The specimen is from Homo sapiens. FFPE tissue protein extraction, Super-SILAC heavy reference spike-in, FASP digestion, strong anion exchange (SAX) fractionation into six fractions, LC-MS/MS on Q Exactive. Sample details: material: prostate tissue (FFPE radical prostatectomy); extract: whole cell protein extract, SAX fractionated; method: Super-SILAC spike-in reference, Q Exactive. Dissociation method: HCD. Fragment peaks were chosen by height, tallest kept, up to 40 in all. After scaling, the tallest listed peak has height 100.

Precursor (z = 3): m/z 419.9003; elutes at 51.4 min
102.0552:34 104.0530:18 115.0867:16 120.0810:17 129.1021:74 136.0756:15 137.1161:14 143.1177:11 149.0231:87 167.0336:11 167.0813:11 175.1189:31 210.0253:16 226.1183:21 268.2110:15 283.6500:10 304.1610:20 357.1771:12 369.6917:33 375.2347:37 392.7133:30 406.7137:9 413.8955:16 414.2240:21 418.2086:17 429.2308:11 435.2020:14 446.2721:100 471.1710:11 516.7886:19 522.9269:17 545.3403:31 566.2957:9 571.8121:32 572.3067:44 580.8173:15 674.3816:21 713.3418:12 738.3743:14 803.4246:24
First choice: PQTKEEVASLR
Confidence in the match: very strong, 99%
Modifications: none; Formula: C53H92N16O19; Calculated mass: 1256.6725 Da; Mass error: +5.2 ppm; Cleavages seen: 8 of 10; From protein: Periplakin (PPL, O60437); Taxon: Homo sapiens; Neutral mass: 1256.679 Da; Order not fixed by the main ion series: T3-K4, S9-L10
Marked peaks: {"E immonium": 102.0552, "y1": 175.1189, "b2": 226.1183, "b5-H2O 2+": 283.6500, "b6 2+": 357.1771, "y3": 375.2347, "b7 2+": 406.7137, "precursor-H2O 3+": 413.8955, "precursor-NH3 3+": 414.2240, "y4": 446.2721, "y9 2+": 516.7886, "y5": 545.3403, "b5-H2O": 566.2957, "y10-H2O 2+": 571.8121, "y10-NH3 2+": 572.3067, "y10 2+": 580.8173, "y6": 674.3816, "b6": 713.3418, "y7": 803.4246}